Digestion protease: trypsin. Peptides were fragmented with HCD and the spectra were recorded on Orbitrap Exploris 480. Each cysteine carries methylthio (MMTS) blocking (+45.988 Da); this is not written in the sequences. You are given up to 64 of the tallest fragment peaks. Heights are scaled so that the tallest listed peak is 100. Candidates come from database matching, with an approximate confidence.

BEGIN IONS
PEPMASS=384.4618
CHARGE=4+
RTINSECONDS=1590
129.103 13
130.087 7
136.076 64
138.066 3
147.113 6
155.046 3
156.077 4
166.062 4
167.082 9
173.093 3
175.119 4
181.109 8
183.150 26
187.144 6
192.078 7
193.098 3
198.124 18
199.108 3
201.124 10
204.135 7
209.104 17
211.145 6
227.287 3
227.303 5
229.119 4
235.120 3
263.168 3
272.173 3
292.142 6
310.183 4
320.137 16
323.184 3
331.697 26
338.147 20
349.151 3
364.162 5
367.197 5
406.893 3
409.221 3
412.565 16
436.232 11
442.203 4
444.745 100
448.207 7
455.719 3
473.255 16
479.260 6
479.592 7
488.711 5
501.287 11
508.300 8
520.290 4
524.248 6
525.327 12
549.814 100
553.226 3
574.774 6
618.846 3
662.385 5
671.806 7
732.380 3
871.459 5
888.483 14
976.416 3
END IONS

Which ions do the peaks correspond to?
175.119 y1 +R; 272.173 y2 +P; 525.327 y4 +PR; 263.168 y4++; 662.385 y5 +H; 331.697 y5++; 888.483 y7 +PE; 444.745 y7++; 501.287 y8++ +I; 549.814 y9++ +P; 412.565 y10+++ +H; 479.260 y12+++ +EA; 229.119 b2 +VE; 508.300 y4-NH3; 323.184 y5-NH3++; 871.459 y7-NH3; 436.232 y7-NH3++; 201.124 a2; 181.109 internal-AH-CO; 183.150 internal-PI-CO; 209.104 internal-AH; 211.145 internal-PI; 235.120 internal-HP; 320.137 internal-EAH-H2O; 338.147 internal-EAH; 364.162 internal-PEH; 479.592 y12+++ isotope

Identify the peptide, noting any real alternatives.
1. VEAHPIPEHPRPR (99%)